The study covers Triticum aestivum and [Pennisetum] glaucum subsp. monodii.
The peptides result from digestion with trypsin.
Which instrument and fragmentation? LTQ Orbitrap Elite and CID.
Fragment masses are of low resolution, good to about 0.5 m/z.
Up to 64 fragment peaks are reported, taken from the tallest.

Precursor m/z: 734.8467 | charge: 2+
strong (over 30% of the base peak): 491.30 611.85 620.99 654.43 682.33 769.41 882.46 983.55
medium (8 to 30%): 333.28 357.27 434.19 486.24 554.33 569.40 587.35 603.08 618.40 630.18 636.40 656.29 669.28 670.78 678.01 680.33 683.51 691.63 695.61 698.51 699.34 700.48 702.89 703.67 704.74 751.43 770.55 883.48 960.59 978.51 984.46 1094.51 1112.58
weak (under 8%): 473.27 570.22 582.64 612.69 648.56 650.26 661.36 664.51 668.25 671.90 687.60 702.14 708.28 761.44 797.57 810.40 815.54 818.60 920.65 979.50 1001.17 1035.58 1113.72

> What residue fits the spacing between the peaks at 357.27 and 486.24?
Gap: 128.97 | Match: glutamate (E) | Residue mass: 129.04

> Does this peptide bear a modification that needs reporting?
No, nothing to report.

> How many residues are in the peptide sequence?
13 amino acid residues.

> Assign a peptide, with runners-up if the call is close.
1. DIQETIDYGTTGR (0.99)

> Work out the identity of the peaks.
- y3, 333.28
- b3, 357.27
- y4, 434.19
- y5-H2O, 473.27
- b4, 486.24
- y5, 491.30
- b5-H2O, 569.40
- b5, 587.35
- y11-H2O 2+, 611.85
- y11 2+, 620.99
- y6-H2O, 636.40
- y6, 654.43
- b6-H2O, 682.33
- b6-H2O M+1, 683.51
- y7-H2O, 751.43
- y7, 769.41
- y7 M+1, 770.55
- b7-H2O, 797.57
- b7, 815.54
- y8, 882.46
- y8 M+1, 883.48
- b8, 978.51
- b8 M+1, 979.50
- y9, 983.55
- y9 M+1, 984.46
- b9, 1035.58
- y10, 1112.58
- y10 M+1, 1113.72